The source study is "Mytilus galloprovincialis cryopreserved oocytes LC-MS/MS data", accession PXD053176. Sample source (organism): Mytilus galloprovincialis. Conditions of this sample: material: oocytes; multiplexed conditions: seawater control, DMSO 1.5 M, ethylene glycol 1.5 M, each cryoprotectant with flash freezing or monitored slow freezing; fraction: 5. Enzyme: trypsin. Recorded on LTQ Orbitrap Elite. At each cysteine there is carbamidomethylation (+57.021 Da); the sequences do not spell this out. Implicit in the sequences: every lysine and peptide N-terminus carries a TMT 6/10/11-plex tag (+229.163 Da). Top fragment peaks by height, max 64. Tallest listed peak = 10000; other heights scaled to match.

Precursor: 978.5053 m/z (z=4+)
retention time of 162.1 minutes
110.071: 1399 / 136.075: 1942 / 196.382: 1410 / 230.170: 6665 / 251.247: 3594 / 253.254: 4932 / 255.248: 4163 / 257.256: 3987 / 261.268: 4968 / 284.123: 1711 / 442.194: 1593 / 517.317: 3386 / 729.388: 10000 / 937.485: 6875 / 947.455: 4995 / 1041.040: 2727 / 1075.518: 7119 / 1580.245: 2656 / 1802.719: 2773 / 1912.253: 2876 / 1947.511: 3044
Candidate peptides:
#1 SLSFGTDLMVAQKEDVPEGPYIQSMPSEQIR 60%
#2 anything else 40%
What each peak is: 136.075 = immonium Y; 230.170 = intact tag; 284.123 = PEG internal; 442.194 = PSEQ internal; 517.317 = b3; 729.388 = y6; 937.485 = b7; 947.455 = y8; 1041.040 = b15²⁺; 1075.518 = y9